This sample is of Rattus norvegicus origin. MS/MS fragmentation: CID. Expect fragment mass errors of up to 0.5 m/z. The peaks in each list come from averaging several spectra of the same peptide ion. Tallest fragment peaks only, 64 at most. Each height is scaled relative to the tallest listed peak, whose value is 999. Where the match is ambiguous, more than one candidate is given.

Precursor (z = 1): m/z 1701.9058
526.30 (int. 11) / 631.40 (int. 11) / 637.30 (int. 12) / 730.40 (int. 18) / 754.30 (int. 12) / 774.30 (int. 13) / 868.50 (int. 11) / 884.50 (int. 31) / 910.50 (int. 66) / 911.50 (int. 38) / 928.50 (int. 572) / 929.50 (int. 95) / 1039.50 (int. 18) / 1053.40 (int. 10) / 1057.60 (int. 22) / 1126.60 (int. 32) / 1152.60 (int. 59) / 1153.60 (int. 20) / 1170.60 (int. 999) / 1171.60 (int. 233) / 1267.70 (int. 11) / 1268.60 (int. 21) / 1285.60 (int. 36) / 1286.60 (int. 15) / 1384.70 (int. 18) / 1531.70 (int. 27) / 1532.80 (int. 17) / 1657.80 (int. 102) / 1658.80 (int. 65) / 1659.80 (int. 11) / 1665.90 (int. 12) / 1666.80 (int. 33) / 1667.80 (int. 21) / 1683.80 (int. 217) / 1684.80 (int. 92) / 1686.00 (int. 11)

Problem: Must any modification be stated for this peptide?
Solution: No modifications to list.

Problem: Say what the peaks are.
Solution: {"928.50": "y8", "1057.60": "y9 +E", "1170.60": "y10 +L", "1285.60": "y11 +D", "1531.70": "y13 +FV", "1683.80": "parent-18", "929.50": "y8 isotope", "1171.60": "y10 isotope", "1286.60": "y11 isotope", "1532.80": "y13 isotope"}

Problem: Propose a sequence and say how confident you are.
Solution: AVFVDLEPTVIDEVR, almost certain

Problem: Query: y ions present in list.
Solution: y8, y9, y10, y11 and y13.

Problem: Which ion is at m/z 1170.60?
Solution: m/z 1170.60 is due to y10, that is, the last 10 residues (LEPTVIDEVR), charge 1+.

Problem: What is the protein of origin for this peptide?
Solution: Tubulin alpha-1A chain (Tuba1a, P68370), residues 65 to 79 (other genes whose proteins hold it: 2).